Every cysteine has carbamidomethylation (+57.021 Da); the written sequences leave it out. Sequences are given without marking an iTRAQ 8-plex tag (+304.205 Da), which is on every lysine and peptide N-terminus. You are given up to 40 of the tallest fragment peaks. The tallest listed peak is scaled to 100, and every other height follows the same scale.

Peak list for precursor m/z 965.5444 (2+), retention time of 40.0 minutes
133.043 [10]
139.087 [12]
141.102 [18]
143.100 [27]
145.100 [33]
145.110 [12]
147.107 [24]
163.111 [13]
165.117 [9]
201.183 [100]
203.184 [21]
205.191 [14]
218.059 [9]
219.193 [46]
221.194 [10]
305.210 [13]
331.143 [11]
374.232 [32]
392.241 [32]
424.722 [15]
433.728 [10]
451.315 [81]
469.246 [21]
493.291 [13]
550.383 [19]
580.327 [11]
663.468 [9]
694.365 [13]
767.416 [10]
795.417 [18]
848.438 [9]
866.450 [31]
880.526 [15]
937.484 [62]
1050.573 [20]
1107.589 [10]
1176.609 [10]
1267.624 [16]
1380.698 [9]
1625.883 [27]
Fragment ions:
451.315: y1
550.383: y2
663.468: y3
880.526: y5
392.241: b1
493.291: b2
580.327: b3
694.365: b5
795.417: b6
866.450: b7
937.484: b8
1050.573: b9
1107.589: b10
1267.624: b11
1380.698: b12
848.438: b7-H2O
767.416: a6
218.059: int GC
331.143: int LGC
133.043: imm C(cam)
305.210: intact tag
Matches:
- STSGGTAALGCLVK (confidence 99%)
Modifications: only the fixed ones | Elemental formula: C68[13C]14H144N22[15N]2O26S | Theoretical neutral mass: 1929.0815 Da | Share of listed intensity explained: 48% | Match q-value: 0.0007

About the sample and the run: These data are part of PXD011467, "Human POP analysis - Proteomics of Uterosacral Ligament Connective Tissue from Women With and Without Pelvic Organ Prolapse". The sample was sourced from Homo sapiens. The study looks for proteins that differ in uterosacral ligament connective tissue between women with pelvic organ prolapse and control women. Tissue from four prolapse patients and four controls was labelled with iTRAQ, and the labelled samples were pooled and analysed together; candidates were checked by western blot. The digestion used trypsin. Instrument: Q Exactive.